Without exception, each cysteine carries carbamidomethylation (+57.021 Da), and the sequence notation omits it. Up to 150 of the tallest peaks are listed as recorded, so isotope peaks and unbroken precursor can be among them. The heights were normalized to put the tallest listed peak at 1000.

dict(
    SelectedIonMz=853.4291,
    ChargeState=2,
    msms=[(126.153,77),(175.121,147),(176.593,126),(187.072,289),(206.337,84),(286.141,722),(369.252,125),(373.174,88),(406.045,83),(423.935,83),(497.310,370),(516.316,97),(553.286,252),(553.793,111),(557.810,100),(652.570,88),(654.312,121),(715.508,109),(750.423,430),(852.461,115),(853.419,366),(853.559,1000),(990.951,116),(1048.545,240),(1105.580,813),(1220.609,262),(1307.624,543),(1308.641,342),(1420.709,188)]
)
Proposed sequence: GEVISDGPSNPHDILR (99%)
Precursor mass error: +0.3 ppm | Explained intensity: 56% | Bonds covered: 9 of 15 | Protein match: DNA-directed RNA polymerase subunit beta' (rpoC, Q9HWC9) | Precursor neutral mass: 1704.844 Da
Interpreted peaks: 1105.58: y10; 286.14: b3; 1307.62: y12; 750.42: y6; 187.07: b2; 1220.61: y11; 553.29: y10 2+; 1048.55: y9; 1420.71: y13; 175.12: y1; 654.31: y12 2+; 516.32: y4; 373.17: ISDG internal

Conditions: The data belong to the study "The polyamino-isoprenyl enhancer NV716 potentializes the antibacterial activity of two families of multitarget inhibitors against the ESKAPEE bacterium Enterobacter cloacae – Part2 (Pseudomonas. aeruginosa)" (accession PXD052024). Organism of origin: Pseudomonas aeruginosa BWHPSA046. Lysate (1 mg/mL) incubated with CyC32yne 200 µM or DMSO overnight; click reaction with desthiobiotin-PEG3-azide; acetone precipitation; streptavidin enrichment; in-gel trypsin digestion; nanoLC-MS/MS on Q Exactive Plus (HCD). Conditions of this sample: strain: PAO1; material: total cell lysate; extract: streptavidin enrichment of desthiobiotin-clicked proteins. Protein cleavage by trypsin. Instrument = Q Exactive Plus. Peaks come from MaxQuant's processed lists, in which most multiply charged fragments are given as 1+.